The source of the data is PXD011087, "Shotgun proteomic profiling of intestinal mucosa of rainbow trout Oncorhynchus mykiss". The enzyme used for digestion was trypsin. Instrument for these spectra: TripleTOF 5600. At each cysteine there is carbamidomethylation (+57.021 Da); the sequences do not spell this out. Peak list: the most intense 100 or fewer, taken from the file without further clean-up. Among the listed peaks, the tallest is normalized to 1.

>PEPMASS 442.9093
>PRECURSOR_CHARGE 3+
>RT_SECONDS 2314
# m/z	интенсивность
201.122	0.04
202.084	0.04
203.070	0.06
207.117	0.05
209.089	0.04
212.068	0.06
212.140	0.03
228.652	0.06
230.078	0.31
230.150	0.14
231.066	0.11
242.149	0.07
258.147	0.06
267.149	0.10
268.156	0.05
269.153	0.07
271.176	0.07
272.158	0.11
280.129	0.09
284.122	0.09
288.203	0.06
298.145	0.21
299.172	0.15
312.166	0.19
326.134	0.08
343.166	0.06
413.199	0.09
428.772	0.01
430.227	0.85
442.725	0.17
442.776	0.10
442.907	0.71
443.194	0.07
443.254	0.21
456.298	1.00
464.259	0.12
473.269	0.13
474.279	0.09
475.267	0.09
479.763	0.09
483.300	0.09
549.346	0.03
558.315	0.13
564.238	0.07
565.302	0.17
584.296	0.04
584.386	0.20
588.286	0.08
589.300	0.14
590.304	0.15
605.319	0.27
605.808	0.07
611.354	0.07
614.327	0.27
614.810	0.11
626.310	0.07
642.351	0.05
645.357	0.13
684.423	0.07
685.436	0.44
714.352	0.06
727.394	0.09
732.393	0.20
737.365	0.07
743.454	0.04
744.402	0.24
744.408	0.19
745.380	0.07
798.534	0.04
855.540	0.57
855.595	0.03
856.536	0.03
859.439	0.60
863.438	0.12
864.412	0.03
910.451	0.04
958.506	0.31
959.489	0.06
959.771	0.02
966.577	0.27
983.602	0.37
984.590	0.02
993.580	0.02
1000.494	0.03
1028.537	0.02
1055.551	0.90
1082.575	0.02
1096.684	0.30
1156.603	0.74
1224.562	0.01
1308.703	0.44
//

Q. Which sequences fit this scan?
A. VATPVDWKPGEK, probability 99%

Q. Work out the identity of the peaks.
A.
| m/z | ion |
|---|---|
| 430.227 | y4 |
| 558.315 | y5 +K |
| 744.402 | y6 +W |
| 859.439 | y7 +D |
| 958.506 | y8 +V |
| 479.763 | y8++ |
| 1055.551 | y9 +P |
| 1156.603 | y10 +T |
| 614.327 | y11++ +A |
| 272.158 | b3 +VAT |
| 258.147 | y2-H2O |
| 413.199 | y4-NH3 |
| 605.319 | y11-H2O++ |
| 605.808 | y11-NH3++ |
| 565.302 | b6-H2O |
| 442.907 | parent+++ |
| 284.122 | int PGE |

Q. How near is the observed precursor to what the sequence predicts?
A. The mass error is +6.1 ppm, as the calculated m/z is 442.9066.